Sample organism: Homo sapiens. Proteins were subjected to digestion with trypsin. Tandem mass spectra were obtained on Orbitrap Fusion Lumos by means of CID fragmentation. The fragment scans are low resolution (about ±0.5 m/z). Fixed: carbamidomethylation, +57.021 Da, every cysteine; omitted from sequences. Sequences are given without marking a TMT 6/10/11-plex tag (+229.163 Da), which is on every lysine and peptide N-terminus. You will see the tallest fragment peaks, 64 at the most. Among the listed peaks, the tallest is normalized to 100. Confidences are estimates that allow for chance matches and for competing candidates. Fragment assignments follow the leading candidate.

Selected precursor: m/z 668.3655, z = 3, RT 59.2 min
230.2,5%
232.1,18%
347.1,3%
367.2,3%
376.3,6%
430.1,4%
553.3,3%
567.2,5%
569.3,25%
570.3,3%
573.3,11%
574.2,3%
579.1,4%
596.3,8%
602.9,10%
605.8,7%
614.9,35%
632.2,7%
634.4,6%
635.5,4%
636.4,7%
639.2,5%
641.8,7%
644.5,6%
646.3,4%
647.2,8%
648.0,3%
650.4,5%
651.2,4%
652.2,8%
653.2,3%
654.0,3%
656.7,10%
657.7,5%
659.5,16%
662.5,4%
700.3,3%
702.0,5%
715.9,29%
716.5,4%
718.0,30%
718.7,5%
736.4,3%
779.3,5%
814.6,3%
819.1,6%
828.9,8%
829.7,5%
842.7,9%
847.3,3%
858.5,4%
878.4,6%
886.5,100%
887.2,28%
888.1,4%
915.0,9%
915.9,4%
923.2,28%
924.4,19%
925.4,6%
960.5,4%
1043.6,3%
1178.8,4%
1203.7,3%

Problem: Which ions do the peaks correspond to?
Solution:
- 232.1: y2 +GR
- 347.1: y3 +D
- 573.3: y5 +PE
- 1043.6: y7 +LK
- 579.1: y8²⁺ +L
- 652.2: y9²⁺ +F
- 718.0: y10²⁺ +M
- 819.1: y12²⁺ +SD
- 367.2: b1 +H
- 569.3: b3 +SD
- 700.3: b4 +M
- 847.3: b5 +F
- 960.5: b6 +L
- 715.9: b8²⁺ +LK
- 828.9: b10²⁺ +PE
- 886.5: b11²⁺ +D
- 915.0: b12²⁺ +G
- 570.3: b3 isotope
- 574.2: y5 isotope

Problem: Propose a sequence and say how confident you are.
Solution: HSDMFLLKPEDGR - 99%